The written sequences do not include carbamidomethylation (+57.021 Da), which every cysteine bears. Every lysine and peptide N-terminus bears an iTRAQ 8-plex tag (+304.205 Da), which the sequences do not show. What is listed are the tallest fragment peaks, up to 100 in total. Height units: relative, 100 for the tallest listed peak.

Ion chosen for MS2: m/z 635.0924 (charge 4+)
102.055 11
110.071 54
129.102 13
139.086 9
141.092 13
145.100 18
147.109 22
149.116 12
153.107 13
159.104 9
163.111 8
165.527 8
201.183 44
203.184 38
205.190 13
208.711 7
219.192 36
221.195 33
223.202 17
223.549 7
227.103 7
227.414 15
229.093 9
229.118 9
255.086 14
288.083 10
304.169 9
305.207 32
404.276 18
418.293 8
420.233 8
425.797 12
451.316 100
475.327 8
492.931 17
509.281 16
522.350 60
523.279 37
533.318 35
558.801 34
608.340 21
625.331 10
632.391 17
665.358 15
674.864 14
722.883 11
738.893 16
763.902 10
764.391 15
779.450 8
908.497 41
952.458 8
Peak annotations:
451.32,y1
522.35,y2
110.07,H immonium
908.50,b5
523.28,b6++
533.32,b2
558.80,b7++
608.34,b8++
404.28,b1
632.39,b3
764.39,b11-NH3++
665.36,b9++
102.06,E immonium
763.90,b11-H2O++
288.08,internal GDD
229.12,internal EV
229.09,internal NN
779.45,b4
Peptide: VEVFEHAVNNTAGDDLAK (99%)
Modifications: only the fixed ones; Molecular formula: C97[13C]14H177N29[15N]2O36; Theoretical neutral mass: 2536.3383 Da; Mass error: +0.9 ppm; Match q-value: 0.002; Residues whose order the peaks leave open: N10-L16

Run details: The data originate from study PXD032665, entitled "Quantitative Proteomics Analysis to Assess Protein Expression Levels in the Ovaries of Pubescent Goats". Species: Capra hircus. Recorded for this sample: strain: Anhui white goat; material: ovary; itraq mix: prepubertal and pubertal ovaries. The protease here was trypsin. The instrument was Q Exactive HF.